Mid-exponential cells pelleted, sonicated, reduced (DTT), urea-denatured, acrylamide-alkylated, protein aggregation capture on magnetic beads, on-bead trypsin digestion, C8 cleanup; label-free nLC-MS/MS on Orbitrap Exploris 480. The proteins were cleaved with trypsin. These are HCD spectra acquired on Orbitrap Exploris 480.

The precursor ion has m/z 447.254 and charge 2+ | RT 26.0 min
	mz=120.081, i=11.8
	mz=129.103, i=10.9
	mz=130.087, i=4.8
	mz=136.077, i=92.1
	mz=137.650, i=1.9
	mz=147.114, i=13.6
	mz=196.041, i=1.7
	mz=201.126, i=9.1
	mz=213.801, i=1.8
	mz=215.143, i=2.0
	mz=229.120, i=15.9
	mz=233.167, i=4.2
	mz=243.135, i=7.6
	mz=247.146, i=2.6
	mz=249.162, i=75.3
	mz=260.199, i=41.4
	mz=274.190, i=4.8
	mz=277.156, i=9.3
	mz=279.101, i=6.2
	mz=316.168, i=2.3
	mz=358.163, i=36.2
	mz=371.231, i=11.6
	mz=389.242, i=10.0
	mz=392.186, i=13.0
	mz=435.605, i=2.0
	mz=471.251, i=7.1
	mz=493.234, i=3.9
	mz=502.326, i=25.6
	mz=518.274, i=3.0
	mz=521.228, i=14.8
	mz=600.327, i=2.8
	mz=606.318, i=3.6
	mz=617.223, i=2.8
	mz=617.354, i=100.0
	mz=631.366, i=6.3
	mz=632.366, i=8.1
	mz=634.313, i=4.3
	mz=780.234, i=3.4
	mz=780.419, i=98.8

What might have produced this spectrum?
LYDLELK (confidence 0.99)

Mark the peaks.
129.10 y1-H2O, 130.09 y1-NH3, 136.08 immonium Y, 147.11 y1, 201.13 int(DL-CO), 229.12 int(DL), 243.14 int(LE), 249.16 a2, 260.20 y2, 277.16 b2, 279.10 int(YD), 358.16 int(DLE), 371.23 y3-H2O, 389.24 y3, 392.19 b3, 471.25 int(DLEL), 502.33 y4, 521.23 int(YDLE), 600.33 y5-NH3, 606.32 a5, 617.35 y5, 634.31 b5, 780.42 y6